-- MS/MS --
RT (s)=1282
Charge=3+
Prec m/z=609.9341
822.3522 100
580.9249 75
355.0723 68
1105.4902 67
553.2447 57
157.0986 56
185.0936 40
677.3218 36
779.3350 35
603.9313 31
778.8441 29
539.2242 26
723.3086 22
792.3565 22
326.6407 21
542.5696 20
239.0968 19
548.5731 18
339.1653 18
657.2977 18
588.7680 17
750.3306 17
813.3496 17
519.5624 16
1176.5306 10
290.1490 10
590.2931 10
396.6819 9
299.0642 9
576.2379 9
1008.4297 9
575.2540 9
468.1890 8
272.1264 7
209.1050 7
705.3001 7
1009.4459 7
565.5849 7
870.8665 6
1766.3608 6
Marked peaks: 290.1490 y(2) +RD, 590.2931 y(5) +GKD, 677.3218 y(6) +S, 339.1653 y(6)²⁺, 792.3565 y(7) +D, 396.6819 y(7)²⁺, 1008.4297 y(9) +SE, 1105.4902 y(10) +P, 553.2447 y(10)²⁺, 1176.5306 y(11) +A, 588.7680 y(11)²⁺, 657.2977 y(12)²⁺ +H, 750.3306 y(14)²⁺ +GE, 778.8441 y(15)²⁺ +G, 519.5624 y(15)³⁺, 822.3522 y(16)²⁺ +S, 548.5731 y(16)³⁺, 870.8665 y(17)²⁺ +P, 580.9249 y(17)³⁺, 185.0936 b(2) +SP, 272.1264 b(3) +S, 326.6407 b(7)²⁺, 723.3086 b(8) +A, 576.2379 b(12)²⁺, 813.3496 y(16)-H2O²⁺, 705.3001 b(8)-H2O, 157.0986 a(2), 603.9313 p-H2O³⁺, 209.1050 internal-HA
Suggested sequence: SPSGGEHAPSEDSGKDRD
How sure: secure, 99%
Monoisotopic mass: 1826.7667 Da | Precursor error: +7.5 ppm | Share of listed intensity explained: 78% | Cleavages seen: 12 of 17 | Protein match: Phosphatidylinositol-3-phosphate phosphatase MTMR7 (MTMR7, Q9Y216) | Order not shown by the fragments: G5-E6, S10-E11, G14-D16, R17-D18

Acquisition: Sample species: Homo sapiens. Fragmented using HCD.